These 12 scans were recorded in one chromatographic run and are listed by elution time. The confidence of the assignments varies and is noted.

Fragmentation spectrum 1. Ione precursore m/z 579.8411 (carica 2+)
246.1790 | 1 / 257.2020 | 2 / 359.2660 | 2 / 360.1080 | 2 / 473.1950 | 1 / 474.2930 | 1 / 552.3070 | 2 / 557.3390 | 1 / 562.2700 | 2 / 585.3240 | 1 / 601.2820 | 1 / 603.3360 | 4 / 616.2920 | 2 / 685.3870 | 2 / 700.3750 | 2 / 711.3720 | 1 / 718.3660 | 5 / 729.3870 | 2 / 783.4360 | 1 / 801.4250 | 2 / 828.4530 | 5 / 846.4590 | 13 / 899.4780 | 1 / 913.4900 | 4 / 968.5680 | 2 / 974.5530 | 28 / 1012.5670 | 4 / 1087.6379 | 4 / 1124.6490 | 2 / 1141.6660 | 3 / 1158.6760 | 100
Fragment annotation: 1158.68 is parent; 974.55 is y8; 846.46 is y7; 718.37 is y6; 828.45 is y7-H2O; 1012.57 is b9; 1087.64 is y9; 603.34 is y5; 685.39 is b6; 359.27 is y3; 474.29 is y4; 585.32 is y5-H2O; 246.18 is y2
Call: AIKKDEDLVK
Match confidence: 0.99

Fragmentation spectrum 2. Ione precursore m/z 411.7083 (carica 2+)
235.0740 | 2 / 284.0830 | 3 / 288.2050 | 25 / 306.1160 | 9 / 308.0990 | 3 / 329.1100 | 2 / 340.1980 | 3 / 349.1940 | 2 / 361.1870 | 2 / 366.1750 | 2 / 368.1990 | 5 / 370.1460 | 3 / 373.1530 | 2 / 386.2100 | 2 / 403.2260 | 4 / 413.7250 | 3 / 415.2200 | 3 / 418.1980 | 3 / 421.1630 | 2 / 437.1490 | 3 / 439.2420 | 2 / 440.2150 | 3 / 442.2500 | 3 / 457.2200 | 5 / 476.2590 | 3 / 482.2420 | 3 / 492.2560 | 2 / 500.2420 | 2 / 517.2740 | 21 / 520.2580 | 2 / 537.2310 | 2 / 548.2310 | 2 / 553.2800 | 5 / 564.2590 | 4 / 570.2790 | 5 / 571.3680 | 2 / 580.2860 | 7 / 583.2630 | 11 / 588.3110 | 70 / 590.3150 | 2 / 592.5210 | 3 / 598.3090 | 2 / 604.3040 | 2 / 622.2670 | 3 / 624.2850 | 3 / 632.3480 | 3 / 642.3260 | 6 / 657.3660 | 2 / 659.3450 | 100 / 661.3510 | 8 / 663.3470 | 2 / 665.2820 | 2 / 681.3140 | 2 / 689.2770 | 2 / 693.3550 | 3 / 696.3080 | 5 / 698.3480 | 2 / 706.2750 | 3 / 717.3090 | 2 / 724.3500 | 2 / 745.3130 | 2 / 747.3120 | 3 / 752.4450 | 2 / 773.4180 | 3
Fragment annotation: 659.35 is y6; 588.31 is y5; 288.21 is y2; 517.27 is y4; 642.33 is y6-NH3; 403.23 is y3; 500.24 is y4-NH3; 386.21 is y3-NH3
Call: YAANDIR
Match confidence: 0.99

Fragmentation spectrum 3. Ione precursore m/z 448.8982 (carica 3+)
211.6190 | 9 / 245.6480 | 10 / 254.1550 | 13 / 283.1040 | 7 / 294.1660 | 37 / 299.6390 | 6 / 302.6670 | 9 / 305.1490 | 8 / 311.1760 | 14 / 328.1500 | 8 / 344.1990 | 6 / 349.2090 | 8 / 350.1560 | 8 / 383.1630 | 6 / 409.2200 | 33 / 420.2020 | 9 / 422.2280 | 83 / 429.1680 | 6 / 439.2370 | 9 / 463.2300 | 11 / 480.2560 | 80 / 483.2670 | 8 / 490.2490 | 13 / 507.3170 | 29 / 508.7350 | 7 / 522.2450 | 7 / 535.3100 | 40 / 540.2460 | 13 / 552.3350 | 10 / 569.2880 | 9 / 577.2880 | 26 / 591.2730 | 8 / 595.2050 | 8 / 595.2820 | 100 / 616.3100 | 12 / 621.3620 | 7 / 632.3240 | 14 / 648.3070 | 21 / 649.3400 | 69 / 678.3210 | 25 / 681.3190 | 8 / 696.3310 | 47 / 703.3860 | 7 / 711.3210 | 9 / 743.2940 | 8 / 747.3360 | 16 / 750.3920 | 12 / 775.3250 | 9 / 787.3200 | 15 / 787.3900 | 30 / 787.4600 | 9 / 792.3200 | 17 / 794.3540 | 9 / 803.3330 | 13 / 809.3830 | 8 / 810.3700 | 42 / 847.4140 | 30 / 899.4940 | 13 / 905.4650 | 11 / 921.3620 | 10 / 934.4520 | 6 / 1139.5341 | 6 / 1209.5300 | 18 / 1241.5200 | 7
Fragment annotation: 595.28 is y5; 422.23 is b3; 480.26 is y4; 649.34 is b5; 696.33 is y6; 810.37 is y7; 535.31 is b4; 294.17 is b2; 409.22 is y3; 847.41 is b7-H2O; 507.32 is a4; 678.32 is y6-H2O; 632.32 is b5-NH3; 750.39 is b6; 463.23 is y4-NH3; 905.47 is y8-H2O; 211.62 is b3 2+; 621.36 is a5
Call: RHQLNTDASFR
Match confidence: 0.99

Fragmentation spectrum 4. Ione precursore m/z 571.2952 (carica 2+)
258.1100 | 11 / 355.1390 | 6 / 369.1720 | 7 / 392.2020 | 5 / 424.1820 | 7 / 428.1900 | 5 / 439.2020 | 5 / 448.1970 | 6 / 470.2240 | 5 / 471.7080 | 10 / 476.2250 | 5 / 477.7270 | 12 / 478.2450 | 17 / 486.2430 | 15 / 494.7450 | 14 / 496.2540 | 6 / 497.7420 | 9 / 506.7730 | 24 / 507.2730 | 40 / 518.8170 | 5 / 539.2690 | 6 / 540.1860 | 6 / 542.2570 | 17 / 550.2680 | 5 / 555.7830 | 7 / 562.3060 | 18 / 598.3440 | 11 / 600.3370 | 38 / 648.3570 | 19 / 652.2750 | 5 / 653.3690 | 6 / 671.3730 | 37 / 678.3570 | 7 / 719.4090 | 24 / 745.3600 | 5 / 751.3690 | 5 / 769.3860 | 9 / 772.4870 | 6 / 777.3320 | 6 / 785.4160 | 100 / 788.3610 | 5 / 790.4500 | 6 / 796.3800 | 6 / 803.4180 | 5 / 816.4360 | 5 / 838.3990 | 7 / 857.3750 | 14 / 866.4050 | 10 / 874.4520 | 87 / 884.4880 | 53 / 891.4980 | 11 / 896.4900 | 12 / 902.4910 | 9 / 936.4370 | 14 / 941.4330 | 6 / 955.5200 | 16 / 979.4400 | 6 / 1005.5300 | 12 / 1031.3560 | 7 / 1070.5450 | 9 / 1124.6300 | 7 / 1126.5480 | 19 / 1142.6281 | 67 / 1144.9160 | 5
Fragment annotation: 785.42 is y7; 884.49 is y8; 600.34 is y5; 671.37 is y6; 542.26 is b6; 955.52 is y9; 258.11 is b3; 769.39 is b8; 1070.55 is y10; 653.37 is y6-H2O; 470.22 is y4-NH3; 751.37 is b8-H2O
Call: ADAVNALNEPK
Match confidence: 0.99

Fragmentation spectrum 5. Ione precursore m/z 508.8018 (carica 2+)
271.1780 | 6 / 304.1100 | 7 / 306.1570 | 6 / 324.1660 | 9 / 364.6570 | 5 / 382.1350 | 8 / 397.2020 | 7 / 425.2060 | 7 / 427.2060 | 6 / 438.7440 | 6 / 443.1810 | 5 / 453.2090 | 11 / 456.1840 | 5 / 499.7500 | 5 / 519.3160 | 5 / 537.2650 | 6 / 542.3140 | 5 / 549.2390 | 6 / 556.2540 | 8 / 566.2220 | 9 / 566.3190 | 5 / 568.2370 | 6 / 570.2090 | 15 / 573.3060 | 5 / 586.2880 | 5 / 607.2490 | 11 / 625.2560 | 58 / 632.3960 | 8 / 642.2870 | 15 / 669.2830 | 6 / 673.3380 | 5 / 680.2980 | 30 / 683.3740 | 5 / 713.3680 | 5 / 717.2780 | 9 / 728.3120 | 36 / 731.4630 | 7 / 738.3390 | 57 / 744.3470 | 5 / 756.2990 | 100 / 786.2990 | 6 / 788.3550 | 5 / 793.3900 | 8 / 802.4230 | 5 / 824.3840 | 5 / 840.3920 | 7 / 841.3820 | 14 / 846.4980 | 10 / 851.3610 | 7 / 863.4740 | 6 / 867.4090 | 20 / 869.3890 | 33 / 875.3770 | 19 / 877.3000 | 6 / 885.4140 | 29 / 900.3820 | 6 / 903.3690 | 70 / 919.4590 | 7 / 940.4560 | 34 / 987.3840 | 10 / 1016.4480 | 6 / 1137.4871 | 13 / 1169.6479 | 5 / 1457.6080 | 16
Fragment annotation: 846.50 is y8; 632.40 is y6; 731.46 is y7; 519.32 is y5
Call: VADVIITASK
Match confidence: 0.90

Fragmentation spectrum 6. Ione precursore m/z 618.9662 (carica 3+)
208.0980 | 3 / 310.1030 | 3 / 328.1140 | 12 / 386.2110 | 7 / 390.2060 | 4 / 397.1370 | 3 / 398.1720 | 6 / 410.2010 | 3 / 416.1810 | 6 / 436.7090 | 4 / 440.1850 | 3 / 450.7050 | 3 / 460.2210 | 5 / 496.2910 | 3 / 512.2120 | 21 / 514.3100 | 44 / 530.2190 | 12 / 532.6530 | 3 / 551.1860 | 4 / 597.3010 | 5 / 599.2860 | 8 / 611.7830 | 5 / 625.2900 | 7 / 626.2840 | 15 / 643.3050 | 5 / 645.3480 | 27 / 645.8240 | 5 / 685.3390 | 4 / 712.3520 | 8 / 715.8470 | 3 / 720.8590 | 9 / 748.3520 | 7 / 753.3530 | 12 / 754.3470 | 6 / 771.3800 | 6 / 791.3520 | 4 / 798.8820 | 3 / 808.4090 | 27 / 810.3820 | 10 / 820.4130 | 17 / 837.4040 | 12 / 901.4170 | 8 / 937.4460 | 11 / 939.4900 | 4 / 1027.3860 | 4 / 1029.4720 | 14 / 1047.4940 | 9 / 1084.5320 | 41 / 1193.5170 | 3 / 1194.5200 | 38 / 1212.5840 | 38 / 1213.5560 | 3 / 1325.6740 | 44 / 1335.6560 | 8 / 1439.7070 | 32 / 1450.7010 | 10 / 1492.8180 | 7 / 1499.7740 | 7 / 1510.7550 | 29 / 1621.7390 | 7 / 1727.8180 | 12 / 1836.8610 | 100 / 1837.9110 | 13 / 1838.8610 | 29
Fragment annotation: 1325.67 is y10; 514.31 is y4; 1084.53 is y8; 1212.58 is y9; 1439.71 is y11; 1510.76 is y12; 645.35 is y5; 808.41 is y6; 512.21 is b5-H2O; 820.41 is y13 2+; 626.28 is b6-NH3; 1029.47 is b9-H2O; 328.11 is b3-NH3; 530.22 is b5; 753.35 is b7-H2O; 937.45 is y7; 1047.49 is b9; 901.42 is b8-NH3; 625.29 is b6-H2O; 416.18 is b4; 398.17 is b4-H2O; 754.35 is b7-NH3; 643.31 is b6; 460.22 is y7-H2O 2+; 440.19 is int FEY; 1193.52 is b10-NH3
Call: QSEANIQFEYMPNRK
Match confidence: 0.99

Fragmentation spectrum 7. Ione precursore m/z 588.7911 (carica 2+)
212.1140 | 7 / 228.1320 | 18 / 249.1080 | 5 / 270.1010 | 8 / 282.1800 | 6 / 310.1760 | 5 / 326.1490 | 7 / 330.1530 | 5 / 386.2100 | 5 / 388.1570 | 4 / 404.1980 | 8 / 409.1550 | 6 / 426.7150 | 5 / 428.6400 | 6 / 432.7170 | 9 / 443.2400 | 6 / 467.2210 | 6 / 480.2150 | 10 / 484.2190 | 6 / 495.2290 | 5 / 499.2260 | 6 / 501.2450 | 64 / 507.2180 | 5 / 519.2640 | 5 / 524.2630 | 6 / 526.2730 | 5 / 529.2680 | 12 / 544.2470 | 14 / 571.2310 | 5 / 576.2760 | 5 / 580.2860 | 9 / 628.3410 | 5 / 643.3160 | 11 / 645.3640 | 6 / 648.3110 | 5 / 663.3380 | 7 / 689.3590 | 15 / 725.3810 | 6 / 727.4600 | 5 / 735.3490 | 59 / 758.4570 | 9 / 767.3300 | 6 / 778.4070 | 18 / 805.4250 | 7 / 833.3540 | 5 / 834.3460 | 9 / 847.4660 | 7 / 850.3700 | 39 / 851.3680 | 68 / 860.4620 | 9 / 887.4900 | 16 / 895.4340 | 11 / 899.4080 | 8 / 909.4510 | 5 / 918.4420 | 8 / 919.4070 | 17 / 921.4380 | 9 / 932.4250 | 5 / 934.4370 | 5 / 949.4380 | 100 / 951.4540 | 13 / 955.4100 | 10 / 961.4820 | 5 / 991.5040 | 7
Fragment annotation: 949.44 is y8; 501.25 is y4; 735.35 is y6; 850.37 is y7; 228.13 is b2; 484.22 is y4-NH3; 932.43 is y8-NH3; 833.35 is y7-NH3; 310.18 is b3-NH3
Call: LNVDFSPNDR
Match confidence: 0.90

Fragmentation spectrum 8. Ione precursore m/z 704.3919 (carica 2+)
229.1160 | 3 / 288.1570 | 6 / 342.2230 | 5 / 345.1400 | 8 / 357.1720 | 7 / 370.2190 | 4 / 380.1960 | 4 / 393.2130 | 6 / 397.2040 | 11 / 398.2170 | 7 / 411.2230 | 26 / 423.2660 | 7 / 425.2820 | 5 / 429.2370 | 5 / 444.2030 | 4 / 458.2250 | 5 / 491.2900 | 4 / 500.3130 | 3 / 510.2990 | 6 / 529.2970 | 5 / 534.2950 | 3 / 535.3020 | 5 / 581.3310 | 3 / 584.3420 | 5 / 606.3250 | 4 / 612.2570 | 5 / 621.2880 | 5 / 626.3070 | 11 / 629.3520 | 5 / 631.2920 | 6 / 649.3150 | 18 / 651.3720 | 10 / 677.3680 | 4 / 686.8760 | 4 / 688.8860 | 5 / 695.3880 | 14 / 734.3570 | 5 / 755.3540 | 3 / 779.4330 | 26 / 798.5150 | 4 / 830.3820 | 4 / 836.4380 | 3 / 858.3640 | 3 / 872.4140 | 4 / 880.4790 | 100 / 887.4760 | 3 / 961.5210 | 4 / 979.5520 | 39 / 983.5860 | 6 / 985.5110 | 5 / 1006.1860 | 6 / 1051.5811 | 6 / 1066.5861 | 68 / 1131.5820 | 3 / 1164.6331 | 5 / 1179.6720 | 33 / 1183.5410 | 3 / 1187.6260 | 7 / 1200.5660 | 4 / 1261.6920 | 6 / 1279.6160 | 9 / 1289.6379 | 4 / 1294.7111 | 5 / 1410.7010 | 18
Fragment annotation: 880.48 is y7; 1066.59 is y9; 979.55 is y8; 1179.67 is y10; 779.43 is y6; 411.22 is b4-H2O; 695.39 is parent-H2O 2+; 651.37 is y5; 345.14 is int TQD; 423.27 is y3; 288.16 is int SVT; 1261.69 is b11; 510.30 is b5-H2O; 458.23 is int TQDI; 629.35 is b6; 1294.71 is y11; 985.51 is b9; 429.24 is b4; 961.52 is y8-H2O; 1131.58 is b10-NH3; 229.12 is b2; 581.33 is y10-H2O 2+
Call: LDLSVTQDIYIK
Match confidence: 0.99

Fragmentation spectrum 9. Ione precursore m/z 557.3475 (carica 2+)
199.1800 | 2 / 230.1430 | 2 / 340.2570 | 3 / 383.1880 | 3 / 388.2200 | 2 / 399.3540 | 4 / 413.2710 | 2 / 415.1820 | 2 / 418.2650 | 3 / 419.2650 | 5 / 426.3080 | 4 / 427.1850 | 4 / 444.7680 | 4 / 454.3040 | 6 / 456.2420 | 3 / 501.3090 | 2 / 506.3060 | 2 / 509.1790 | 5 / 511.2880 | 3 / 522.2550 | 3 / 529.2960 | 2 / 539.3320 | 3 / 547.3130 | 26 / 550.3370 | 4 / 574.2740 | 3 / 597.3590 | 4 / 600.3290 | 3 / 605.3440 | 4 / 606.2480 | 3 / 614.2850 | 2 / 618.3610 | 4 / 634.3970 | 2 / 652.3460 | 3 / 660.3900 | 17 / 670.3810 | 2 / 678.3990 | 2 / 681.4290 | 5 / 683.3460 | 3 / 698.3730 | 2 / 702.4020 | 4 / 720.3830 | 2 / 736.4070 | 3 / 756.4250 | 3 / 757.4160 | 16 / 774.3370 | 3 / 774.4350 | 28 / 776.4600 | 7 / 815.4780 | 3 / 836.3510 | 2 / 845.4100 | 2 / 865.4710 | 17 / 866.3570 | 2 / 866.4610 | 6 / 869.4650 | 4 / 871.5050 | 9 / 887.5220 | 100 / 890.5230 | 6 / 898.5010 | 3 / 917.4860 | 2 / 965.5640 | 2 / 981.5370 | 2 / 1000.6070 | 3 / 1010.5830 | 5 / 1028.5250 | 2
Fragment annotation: 887.52 is y8; 774.44 is y7; 547.31 is y5; 660.39 is y6; 757.42 is y7-NH3; 454.30 is b4; 426.31 is a4; 418.27 is y4; 756.43 is y7-H2O; 1000.61 is y9; 340.26 is b3; 529.30 is y5-H2O; 199.18 is a2
Call: LILNIESLAK
Match confidence: 0.99

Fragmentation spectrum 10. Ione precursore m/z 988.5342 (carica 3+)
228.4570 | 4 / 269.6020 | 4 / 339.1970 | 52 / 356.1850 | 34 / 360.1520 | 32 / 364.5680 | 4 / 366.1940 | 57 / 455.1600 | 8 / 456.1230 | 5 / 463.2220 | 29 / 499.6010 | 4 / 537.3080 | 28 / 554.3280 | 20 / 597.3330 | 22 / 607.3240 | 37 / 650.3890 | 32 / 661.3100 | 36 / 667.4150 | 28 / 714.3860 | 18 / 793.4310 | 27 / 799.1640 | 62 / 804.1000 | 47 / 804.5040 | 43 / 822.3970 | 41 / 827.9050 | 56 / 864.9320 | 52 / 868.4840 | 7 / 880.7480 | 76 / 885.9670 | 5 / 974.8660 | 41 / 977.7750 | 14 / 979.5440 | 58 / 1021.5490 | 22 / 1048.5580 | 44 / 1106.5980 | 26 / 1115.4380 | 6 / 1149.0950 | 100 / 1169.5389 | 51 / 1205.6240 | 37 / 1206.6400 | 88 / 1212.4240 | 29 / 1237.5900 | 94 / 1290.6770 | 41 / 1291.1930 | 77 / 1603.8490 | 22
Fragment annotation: 1149.10 is y24 2+; 1048.56 is y22 2+; 1290.68 is y27 2+; 1205.62 is y25 2+; 650.39 is b7-NH3; 360.15 is int SNGT; 667.42 is b7; 537.31 is b6-NH3; 554.33 is b6; 868.48 is b9
Call: GNLVAVISNGTAVLGLGDIGPEAGKPVMEGK
Match confidence: 0.60

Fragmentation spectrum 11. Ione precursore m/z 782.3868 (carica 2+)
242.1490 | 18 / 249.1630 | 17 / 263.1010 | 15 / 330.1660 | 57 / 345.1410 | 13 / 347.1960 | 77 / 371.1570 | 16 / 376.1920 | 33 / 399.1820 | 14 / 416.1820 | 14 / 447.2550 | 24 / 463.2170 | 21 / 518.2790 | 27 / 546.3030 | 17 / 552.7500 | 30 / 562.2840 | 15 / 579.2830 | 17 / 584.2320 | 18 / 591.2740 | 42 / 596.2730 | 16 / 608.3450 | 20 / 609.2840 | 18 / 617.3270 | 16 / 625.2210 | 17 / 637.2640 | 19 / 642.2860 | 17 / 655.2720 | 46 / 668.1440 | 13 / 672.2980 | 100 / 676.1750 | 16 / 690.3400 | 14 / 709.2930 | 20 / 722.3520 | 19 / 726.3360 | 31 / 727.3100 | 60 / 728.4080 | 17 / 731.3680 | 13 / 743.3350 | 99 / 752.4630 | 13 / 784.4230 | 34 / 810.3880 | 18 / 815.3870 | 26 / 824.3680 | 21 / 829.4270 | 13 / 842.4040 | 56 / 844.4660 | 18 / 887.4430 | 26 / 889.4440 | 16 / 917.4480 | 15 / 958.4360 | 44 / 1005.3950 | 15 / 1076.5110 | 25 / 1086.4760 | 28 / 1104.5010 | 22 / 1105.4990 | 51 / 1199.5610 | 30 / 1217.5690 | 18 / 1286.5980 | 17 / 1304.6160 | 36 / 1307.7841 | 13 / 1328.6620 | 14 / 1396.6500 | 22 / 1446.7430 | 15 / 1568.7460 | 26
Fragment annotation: 672.30 is b7; 743.34 is b8; 347.20 is y3; 330.17 is y3-NH3; 842.40 is b9; 655.27 is b7-NH3; 1304.62 is b13; 1076.51 is a11; 1104.50 is b11; 463.22 is int DFIS; 242.15 is y2-H2O; 584.23 is b6-NH3; 1286.60 is b13-H2O; 416.18 is b4; 345.14 is b3
Call: TENAGQAAVDFISQL
Match confidence: 0.99

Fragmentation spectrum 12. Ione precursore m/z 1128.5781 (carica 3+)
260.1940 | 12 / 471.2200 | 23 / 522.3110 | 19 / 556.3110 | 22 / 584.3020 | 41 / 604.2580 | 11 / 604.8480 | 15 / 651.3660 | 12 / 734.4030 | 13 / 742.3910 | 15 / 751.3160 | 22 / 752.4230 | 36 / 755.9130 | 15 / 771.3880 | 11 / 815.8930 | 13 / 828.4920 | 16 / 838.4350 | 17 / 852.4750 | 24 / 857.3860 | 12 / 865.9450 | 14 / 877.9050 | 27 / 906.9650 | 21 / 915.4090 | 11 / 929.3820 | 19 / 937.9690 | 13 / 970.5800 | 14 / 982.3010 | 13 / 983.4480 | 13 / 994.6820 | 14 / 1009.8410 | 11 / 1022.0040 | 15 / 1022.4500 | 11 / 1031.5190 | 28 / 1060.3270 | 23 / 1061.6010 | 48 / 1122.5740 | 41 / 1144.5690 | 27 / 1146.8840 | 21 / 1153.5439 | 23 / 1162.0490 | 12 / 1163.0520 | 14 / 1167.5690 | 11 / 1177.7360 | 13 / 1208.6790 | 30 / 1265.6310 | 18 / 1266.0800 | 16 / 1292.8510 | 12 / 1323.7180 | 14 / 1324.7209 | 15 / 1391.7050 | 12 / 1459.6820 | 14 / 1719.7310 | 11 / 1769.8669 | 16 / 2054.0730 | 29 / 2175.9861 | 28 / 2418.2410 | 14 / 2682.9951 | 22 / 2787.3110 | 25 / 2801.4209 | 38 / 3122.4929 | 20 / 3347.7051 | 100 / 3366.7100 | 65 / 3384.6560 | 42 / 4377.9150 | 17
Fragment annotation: 1122.57 is parent-H2O 3+; 584.30 is b5; 752.42 is y6; 1208.68 is y10; 471.22 is b4; 556.31 is a5; 522.31 is y9-H2O 2+; 838.44 is b8-NH3; 1769.87 is b17-H2O; 604.85 is y10 2+; 1324.72 is y11 isotope; 1323.72 is y11; 734.40 is y6-H2O; 1391.71 is y25-H2O 2+; 260.19 is y2; 651.37 is y5; 1167.57 is b11-NH3
Call: EINNLGTINQSFQLGTGSWDFPLVTEYVIK
Match confidence: 0.60

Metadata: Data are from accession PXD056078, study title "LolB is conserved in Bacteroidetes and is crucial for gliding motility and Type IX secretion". The sample originates from Flavobacterium johnsoniae. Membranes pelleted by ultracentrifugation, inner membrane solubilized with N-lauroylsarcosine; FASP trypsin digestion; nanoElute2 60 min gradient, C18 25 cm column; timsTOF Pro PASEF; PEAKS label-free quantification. Proteins were digested with trypsin. Instrument: timsTOF Pro.